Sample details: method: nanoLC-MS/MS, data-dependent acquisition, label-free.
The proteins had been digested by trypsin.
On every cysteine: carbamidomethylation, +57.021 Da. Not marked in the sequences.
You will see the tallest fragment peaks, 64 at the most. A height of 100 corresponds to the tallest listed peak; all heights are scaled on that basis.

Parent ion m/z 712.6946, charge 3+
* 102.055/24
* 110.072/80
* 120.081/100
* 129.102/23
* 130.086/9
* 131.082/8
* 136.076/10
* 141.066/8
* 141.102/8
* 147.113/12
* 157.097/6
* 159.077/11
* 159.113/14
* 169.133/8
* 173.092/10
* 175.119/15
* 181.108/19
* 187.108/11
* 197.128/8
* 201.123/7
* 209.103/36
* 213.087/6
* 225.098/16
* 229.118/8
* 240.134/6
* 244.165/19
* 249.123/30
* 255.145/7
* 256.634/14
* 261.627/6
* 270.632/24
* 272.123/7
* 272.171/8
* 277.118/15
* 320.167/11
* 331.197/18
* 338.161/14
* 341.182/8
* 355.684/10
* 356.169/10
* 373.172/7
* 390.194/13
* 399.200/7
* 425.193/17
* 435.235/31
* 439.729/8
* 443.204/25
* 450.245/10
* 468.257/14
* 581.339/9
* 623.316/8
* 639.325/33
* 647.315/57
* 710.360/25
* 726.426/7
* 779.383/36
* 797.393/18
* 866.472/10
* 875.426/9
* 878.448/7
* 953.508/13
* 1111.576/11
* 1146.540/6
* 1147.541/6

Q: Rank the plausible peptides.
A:
1. HAFSPVASVESASGEVLHSPK	99%

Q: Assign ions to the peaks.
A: Imm-E = 102.055, Imm-H = 110.072, Imm-F = 120.081, y1-H2O = 129.102, y1-NH3 = 130.086, internal AS-CO = 131.082, internal AS-H2O = 141.066, y1 = 147.113, y3-H2O++ = 157.097, internal AS = 159.077, internal SV-CO = 159.113, internal PV-CO = 169.133, a2 = 181.108, internal SV = 187.108, internal PV = 197.128, internal VE-CO = 201.123, b2 = 209.103, internal HS = 225.098, internal VE = 229.118, y2 = 244.165, b5-H2O++ = 261.627, b5++ = 270.632, b6++ = 320.167, y3 = 331.197, b3-H2O = 338.161, b7++ = 355.684, b3 = 356.169, internal SGEV = 373.172, b8-H2O++ = 390.194, b8++ = 399.200, b4-H2O = 425.193, internal LHSP = 435.235, b9-H2O++ = 439.729, b4 = 443.204, y4-H2O = 450.245, y4 = 468.257, y5 = 581.339, b6 = 639.325, b7 = 710.360, b8-H2O = 779.383, b8 = 797.393, y8 = 866.472, b9-H2O = 878.448, y9 = 953.508, y11 = 1111.576

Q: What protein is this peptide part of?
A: Alpha-2-HS-glycoprotein (Ahsg, P24090), residues 306 to 326.

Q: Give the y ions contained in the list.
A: y1, y2, y3, y4, y5, y8, y9 and y11.